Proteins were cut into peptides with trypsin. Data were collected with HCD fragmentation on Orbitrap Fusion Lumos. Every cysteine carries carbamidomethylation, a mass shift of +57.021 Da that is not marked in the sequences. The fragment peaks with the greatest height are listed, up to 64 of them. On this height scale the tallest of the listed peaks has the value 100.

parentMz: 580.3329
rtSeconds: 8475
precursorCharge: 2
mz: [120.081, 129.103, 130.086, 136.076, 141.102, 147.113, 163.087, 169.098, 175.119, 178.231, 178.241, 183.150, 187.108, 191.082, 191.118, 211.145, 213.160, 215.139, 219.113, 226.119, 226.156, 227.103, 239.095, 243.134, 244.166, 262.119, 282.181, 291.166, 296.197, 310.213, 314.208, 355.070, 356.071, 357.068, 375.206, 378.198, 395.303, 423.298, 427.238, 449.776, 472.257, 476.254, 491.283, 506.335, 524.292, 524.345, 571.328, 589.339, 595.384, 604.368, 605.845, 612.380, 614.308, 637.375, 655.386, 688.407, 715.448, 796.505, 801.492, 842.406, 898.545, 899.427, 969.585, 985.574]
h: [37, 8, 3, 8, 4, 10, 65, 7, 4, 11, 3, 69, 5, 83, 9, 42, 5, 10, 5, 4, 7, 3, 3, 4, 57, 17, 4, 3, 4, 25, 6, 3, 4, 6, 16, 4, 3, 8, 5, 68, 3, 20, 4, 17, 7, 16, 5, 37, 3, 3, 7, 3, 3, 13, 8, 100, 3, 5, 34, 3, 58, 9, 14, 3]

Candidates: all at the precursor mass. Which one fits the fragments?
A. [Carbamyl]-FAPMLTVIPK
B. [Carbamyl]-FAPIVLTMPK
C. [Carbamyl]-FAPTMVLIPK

Option B. How many b and y ions match? 8 for A, 14 for B and 8 for C.

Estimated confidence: good
Peaks accounted for:
y6	688.407
b1	191.082
internal PI-CO	183.150
y8 2+	449.776
a1	163.087
y8	898.545
y2	244.166
internal PI	211.145
imm F	120.081
y5	589.339
y7	801.492
internal PIV	310.213
y4	476.254
b2	262.119
internal PIVLT	524.345
y3	375.206
y9	969.585
y1	147.113
internal LT	215.139
internal PIVL	423.298
y1-H2O	129.103
internal PIVLTM	655.386
y2-H2O	226.156
internal AP	169.098
internal VLT	314.208
internal IV	213.160
b5	571.328
internal VLT-H2O	296.197
internal AP-CO	141.102
internal API	282.181
y1-NH3	130.086
b4	472.257